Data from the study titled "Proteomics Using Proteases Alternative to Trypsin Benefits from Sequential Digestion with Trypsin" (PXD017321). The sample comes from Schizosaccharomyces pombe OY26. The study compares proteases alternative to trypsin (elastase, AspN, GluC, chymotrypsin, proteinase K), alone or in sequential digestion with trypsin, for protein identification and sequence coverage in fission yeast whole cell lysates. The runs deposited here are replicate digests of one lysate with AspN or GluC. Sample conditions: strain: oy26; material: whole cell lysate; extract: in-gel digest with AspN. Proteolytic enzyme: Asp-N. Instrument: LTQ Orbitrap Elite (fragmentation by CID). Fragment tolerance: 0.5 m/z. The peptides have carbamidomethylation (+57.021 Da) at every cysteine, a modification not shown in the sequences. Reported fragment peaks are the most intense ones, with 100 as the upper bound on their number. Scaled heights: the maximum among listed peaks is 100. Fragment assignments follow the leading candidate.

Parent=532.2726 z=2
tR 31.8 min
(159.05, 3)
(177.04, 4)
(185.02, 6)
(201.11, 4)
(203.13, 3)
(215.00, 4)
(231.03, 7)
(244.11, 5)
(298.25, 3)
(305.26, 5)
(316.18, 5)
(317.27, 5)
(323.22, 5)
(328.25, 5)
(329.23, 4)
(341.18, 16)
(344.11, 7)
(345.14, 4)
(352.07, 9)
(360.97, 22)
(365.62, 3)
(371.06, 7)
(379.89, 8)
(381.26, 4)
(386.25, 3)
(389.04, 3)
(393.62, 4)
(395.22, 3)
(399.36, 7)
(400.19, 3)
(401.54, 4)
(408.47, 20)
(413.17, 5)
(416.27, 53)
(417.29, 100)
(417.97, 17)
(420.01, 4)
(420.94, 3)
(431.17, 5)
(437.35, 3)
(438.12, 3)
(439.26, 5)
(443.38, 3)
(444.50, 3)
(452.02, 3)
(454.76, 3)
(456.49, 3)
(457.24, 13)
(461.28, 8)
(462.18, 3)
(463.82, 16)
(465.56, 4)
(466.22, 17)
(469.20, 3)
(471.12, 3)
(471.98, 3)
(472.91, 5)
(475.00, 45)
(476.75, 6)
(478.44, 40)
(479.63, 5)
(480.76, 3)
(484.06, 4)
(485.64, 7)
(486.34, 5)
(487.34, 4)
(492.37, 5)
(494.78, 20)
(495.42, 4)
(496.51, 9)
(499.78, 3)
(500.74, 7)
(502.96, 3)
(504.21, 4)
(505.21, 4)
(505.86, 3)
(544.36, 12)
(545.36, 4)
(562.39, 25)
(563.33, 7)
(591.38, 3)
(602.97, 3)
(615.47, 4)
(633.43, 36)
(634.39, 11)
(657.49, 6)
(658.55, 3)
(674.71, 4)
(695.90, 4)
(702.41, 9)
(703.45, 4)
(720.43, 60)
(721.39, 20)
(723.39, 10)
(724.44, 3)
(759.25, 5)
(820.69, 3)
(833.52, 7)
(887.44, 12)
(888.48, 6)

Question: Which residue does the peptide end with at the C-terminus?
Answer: That is glycine (G).

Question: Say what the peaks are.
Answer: 177.04: y2+; 305.26: y3+; 461.28: y4+; 562.39: y5+; 633.43: y6+; 720.43: y7+; 360.97: y7++; 833.52: y8+; 417.29: y8++; 475.00: y9++; 231.03: b2+; 344.11: b3+; 431.17: b4+; 887.44: b8+; 494.78: b9++; 544.36: y5-H2O+; 702.41: y7-H2O+; 408.47: y8-H2O++; 413.17: b4-H2O+; 203.13: a2+; 316.18: a3+; 462.18: y4+ isotope; 563.33: y5+ isotope; 634.39: y6+ isotope; 721.39: y7+ isotope; 888.48: b8+ isotope

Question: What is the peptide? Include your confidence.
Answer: DDLSATRKTG (prob. 99%)

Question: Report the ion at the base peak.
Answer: The signal at m/z 417.29 corresponds to y8++, namely the last 8 residues (LSATRKTG), charge 2+.

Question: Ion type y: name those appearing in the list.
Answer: y2, y3, y4, y5, y6, y7, y8 and y9.

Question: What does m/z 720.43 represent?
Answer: The peak at m/z 720.43 is y7+: the last 7 residues (SATRKTG), charge 1+.